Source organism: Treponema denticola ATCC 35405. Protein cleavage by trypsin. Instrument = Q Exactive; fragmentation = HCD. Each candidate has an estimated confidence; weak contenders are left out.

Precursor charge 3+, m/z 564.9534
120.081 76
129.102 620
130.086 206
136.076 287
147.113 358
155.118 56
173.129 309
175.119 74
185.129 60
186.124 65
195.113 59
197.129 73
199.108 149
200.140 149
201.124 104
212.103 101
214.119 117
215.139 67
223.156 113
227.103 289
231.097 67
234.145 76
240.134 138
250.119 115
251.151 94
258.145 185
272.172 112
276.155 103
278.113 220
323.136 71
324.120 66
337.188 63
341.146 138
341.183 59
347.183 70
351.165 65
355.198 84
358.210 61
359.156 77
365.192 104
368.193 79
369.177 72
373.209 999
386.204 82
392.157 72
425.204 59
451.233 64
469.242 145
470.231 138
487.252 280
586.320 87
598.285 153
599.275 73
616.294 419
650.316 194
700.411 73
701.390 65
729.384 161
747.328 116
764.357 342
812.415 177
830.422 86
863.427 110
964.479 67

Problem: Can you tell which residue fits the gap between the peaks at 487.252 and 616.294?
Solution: The interval measures 129.042 and matches glutamate (E), residue mass 129.043.

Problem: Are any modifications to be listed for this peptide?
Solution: No.

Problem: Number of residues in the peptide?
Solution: Number of residues: 14.

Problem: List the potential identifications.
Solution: KEQTEITVNYNPEK
Confidence in the match: secure

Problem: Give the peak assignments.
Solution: y3 = 373.209, y1-18 = 129.102, b5 = 616.294, y1 = 147.113, y6 = 764.357, int TV-28 = 173.129, int PE = 227.103, imm(Y) = 136.076, b4 = 487.252, int NY = 278.113, y1-17 = 130.086, y5 = 650.316, b2 = 258.145, b7-18 = 812.415, b6 = 729.384, b5-18 = 598.285, int PE-28 = 199.108, b4-18 = 469.242, b2-18 = 240.134, int NPE = 341.146, int VN = 214.119, y6-17 = 747.328, int NY-28 = 250.119, y7 = 863.427, int TV = 201.124, b6^2 = 365.192, y2 = 276.155, int NP = 212.103, b7 = 830.422, y3-18 = 355.198, b3 = 386.204, b3-18 = 368.193, int EQT = 359.156, int IT-18 = 197.129, b3-17 = 369.177, int NYN = 392.157, int NPE-18 = 323.136, int IT = 215.139, y8 = 964.479, int TE = 231.097, int VN-28 = 186.124, a3 = 358.210

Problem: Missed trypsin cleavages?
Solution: Number missed: 1, directly after K1.